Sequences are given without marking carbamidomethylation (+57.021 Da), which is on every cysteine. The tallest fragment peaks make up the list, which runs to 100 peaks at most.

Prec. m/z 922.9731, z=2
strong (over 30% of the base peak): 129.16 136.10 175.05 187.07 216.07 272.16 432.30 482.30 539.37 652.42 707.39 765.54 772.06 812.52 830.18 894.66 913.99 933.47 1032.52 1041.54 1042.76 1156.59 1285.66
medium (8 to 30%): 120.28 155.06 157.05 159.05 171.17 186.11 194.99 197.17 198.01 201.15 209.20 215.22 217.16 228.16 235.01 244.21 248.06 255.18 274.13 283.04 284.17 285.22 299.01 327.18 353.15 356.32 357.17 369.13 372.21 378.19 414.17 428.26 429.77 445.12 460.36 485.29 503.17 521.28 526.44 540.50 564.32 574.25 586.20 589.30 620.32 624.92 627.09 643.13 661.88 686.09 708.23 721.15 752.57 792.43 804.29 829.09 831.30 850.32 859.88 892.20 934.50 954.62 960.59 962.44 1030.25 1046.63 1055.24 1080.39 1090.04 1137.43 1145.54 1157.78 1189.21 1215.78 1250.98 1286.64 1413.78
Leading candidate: GEGTSKEDFEILGPLPR 99%
Molecular formula: C81H129N21O28
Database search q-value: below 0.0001
Species: Mycolicibacterium smegmatis
Residues whose order the peaks leave open: G1-E2, T4-S5, F9-E10, P14-L15
Ions assigned: a_2 at 159.05, y_1 at 175.05, b_2 at 187.07, a_3 at 216.07, b_3 at 244.21, y_2-NH3 at 255.18, y_2 at 272.16, b_4-H2O at 327.18, b_5-H2O at 414.17, b_5 at 432.30, y_4 at 482.30, y_5-H2O or y_9++ at 521.28, y_5 at 539.37, y_5 iso1 at 540.50, y_6 at 652.42, y_12++ at 707.39, y_7 at 765.54, b_8 at 804.29, y_15++ at 830.18, y_8 or y_16++ at 894.66, parent-H2O++ at 913.99, y_9 at 1041.54, b_10 at 1080.39, y_10 at 1156.59, y_10 iso1 at 1157.78, y_11 at 1285.66, y_11 iso1 at 1286.64, y_12 at 1413.78

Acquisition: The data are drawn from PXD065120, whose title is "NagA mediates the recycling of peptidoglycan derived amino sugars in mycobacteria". The sample under study is from Mycolicibacterium smegmatis. Experimental condition: material: whole cells; medium: Middlebrook 7H9; time: mid-exponential phase (OD600 0.8); genotype: nagA deletion mutant. Proteins were digested with trypsin. Tandem mass spectra were obtained on Orbitrap Fusion. Fragment masses are of low resolution, good to about 0.5 m/z.